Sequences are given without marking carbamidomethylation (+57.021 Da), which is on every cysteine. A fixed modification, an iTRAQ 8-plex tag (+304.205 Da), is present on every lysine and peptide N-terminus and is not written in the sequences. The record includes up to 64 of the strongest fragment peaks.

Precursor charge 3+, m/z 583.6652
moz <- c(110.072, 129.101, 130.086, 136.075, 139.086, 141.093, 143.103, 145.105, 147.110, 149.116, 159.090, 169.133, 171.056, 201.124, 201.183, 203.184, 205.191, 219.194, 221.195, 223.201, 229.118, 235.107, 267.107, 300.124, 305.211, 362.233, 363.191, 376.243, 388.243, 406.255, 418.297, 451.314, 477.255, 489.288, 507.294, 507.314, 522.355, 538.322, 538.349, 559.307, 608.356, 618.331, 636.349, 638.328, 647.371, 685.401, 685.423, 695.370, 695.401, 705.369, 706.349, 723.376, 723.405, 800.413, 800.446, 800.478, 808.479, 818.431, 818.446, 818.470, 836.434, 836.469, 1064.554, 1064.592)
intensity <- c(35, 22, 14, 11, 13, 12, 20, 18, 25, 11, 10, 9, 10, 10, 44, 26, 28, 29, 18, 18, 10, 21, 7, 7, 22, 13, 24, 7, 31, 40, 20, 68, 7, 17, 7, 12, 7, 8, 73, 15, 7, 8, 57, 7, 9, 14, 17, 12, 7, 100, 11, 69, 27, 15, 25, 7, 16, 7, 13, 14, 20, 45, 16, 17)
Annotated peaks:
451.31 → y1+
538.35 → y2+
685.42 → y3+
800.45 → y4+
406.26 → b1+
507.31 → b2+
636.35 → b3+
723.38 → b4+
836.47 → b5+
1064.59 → b7+
489.29 → b2-H2O+
618.33 → b3-H2O+
705.37 → b4-H2O+
818.45 → b5-H2O+
608.36 → a3+
201.12 → internal SL
229.12 → internal ID
235.11 → internal FS
305.21 → whole tag
Ranked matches:
1. TTESLIDFSK, 0.99
Monoisotopic mass: 1747.9817 Da
Error: -4.6 ppm
Matched intensity: 47%
Order not fixed by the main ion series: none

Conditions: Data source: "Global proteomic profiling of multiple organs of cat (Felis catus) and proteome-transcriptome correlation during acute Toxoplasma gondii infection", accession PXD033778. Derived from Felis catus. Conditions of this sample: time: 7 days post-infection. Digestion: trypsin. The mass spectrometer was TripleTOF 5600.